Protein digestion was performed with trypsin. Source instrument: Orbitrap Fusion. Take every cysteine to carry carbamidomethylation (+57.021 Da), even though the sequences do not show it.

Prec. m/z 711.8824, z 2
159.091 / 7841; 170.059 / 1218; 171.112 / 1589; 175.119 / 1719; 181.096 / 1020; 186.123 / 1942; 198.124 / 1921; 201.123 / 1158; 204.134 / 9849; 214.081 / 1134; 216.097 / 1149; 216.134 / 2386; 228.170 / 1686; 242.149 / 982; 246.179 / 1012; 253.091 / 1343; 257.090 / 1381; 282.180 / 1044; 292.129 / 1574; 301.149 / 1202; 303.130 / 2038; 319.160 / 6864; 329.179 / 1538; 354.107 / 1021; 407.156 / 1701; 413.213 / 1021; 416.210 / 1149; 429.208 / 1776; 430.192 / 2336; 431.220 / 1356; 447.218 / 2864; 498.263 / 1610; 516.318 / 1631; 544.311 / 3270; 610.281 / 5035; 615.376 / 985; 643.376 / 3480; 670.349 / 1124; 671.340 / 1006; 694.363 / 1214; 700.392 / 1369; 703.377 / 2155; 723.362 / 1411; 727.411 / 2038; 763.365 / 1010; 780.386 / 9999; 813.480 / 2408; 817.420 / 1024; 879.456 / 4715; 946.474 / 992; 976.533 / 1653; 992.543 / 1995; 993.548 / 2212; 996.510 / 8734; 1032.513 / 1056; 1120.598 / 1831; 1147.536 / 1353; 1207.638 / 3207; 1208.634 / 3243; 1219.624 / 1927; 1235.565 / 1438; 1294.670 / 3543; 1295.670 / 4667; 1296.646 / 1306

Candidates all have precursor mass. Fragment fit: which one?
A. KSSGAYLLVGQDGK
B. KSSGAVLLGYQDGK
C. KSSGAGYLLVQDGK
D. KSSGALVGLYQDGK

The answer is KSSGALVGLYQDGK, option D. The b and y ions that match come to 11 for A, 15 for B, 11 for C and 19 for D.

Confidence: 99%
Ion assignments:
ion	m/z
y2 +GK	204.134
y3 +D	319.160
y4 +Q	447.218
y5 +Y	610.281
y6 +L	723.362
y7 +G	780.386
y8 +V	879.456
y9 +L	992.543
y11 +GA	1120.598
y12 +S	1207.638
y13 +S	1294.670
b2 +KS	216.134
b5 +SGA	431.220
b6 +L	544.311
b7 +V	643.376
b8 +G	700.392
b9 +L	813.480
b10 +Y	976.533
b12 +QD	1219.624
y2-H2O	186.123
y3-H2O	301.149
y4-H2O	429.208
y4-NH3	430.192
y7-NH3	763.365
b2-H2O	198.124
b5-H2O	413.213
a7	615.376
internal GL	171.112
internal SGA	216.097
internal GAL	242.149
internal YQ	292.129
internal SSGA	303.130
internal SGAL	329.179
internal YQD	407.156
y9 13C	993.548
y12 13C	1208.634
y13 13C	1295.670
Likely also present: WSDGSAFTAHDVK, 2+, precursor 710.83. Ions: y2 246.179, y4 498.263, y6 670.349, y7 817.420, y10 1032.513, y11 1147.536